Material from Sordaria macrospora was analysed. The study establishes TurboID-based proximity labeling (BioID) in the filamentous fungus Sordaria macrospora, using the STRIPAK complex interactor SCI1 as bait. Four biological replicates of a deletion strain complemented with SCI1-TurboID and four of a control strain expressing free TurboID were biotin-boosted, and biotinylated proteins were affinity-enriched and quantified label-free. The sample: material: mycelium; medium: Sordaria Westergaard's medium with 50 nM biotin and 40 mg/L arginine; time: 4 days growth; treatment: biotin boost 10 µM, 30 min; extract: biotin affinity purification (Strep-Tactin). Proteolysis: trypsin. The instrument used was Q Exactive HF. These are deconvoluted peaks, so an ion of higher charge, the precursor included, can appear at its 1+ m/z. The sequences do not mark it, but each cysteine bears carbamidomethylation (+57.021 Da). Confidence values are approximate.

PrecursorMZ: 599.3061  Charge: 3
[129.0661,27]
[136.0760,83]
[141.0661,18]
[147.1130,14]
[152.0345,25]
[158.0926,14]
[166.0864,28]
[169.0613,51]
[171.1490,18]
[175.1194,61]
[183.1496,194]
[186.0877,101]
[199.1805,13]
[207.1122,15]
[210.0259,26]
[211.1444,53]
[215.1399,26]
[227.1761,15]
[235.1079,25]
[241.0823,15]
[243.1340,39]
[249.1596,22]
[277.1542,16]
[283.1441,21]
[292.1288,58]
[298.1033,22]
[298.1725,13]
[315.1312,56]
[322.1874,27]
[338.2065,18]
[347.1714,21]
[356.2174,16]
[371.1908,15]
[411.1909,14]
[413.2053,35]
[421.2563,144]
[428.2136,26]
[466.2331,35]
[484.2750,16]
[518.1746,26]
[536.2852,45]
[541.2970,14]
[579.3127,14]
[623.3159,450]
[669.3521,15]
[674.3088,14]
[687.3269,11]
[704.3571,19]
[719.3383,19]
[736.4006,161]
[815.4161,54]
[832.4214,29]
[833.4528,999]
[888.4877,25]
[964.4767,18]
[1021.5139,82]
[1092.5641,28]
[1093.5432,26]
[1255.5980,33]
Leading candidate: GQELLYAGMPISDVFR
P(correct): 0.99
PTMs: none; Calculated mass: 1794.8975 Da; Precursor mass error: -0.5 ppm; Matched intensity: 85%; Protein: ATP citrate synthase (acl1, A0A8S8ZNB4); Residues: 409-424; Protein's organism: Sordaria macrospora
Peak identities:
* 833.4528 = y7
* 623.3159 = y5
* 183.1496 = internal PI-CO
* 736.4006 = y6
* 421.2563 = y3
* 186.0877 = b2
* 136.0760 = imm Y
* 1021.5139 = y9
* 175.1194 = y1
* 292.1288 = internal YAG
* 315.1312 = b3
* 211.1444 = internal PI
* 169.0613 = b2-NH3
* 536.2852 = y4
* 243.1340 = internal EL
* 413.2053 = internal PISD
* 832.4214 = b8
* 129.0661 = internal AG
* 322.1874 = y2
* 428.2136 = b4
* 215.1399 = internal EL-CO
* 235.1079 = internal YA
* 249.1596 = internal LY-CO
* 298.1033 = b3-NH3
* 704.3571 = b6
* 338.2065 = internal ELL-H2O
* 277.1542 = internal LY
* 356.2174 = internal ELL
* 484.2750 = internal QELL
* 227.1761 = internal LL
* 207.1122 = internal YA-CO
* 371.1908 = internal QEL
* 541.2970 = b5
* 158.0926 = a2
* 411.1909 = b4-NH3
* 199.1805 = internal LL-CO